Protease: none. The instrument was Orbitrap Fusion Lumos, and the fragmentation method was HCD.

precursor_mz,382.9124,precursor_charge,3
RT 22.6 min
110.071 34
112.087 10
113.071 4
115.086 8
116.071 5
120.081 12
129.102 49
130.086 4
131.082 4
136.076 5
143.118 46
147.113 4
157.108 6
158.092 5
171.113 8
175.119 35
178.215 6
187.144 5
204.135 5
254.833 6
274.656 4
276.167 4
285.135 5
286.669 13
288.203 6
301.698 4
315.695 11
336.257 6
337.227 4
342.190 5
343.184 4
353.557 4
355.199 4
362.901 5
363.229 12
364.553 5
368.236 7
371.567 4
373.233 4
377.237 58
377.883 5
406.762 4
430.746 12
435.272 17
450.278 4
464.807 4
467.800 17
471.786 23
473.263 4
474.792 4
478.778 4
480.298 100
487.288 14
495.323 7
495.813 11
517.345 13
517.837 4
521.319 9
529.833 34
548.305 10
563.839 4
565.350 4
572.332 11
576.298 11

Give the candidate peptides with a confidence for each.
* AVFRRIKTR | 98%

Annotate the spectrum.
175.119 y1, 276.167 y2, 517.345 y4, 337.227 y5++, 171.113 b2, 315.695 b5++, 157.108 y1-H2O, 158.092 y1-NH3, 406.762 y6-NH3++, 480.298 y7-NH3++, 529.833 y8-NH3++, 363.229 b6-H2O++, 143.118 a2, 377.237 precursor-NH3+++, 112.087 Imm-R-NH3, 120.081 Imm-F